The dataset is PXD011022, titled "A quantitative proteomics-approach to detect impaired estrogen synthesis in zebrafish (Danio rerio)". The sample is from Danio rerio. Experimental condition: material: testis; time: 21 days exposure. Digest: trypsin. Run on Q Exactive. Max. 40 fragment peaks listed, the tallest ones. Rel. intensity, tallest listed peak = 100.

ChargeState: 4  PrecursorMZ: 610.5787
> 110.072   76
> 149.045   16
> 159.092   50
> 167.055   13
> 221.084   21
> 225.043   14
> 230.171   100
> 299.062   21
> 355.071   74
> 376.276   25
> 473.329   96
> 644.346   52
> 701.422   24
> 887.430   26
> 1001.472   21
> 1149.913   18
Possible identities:
1. (tmt)-GIEDQDNWHGK(tmt)PMPK(tmt)	highly likely, 90%
Modified residues: a TMT 6/10/11-plex tag on the N-terminus, a TMT 6/10/11-plex tag on K11 and a TMT 6/10/11-plex tag on K15 | Chemical formula: C100[13C]12H174N25[15N]3O30S | Intensity explained: 73% | Protein match: transketolase (tktb, Q6PHI8) | Protein positions: 252-266 | Precursor neutral mass: 2438.286 Da | Residues the ladder does not order: G1-D4, Q5-D6, W8-K11, P12-M13
Identified fragments: whole tag at 230.171, y2 at 473.329, H immonium at 110.072, b4 at 644.346, W immonium at 159.092, b6 at 887.430, y1 at 376.276, y4 at 701.422, b7 at 1001.472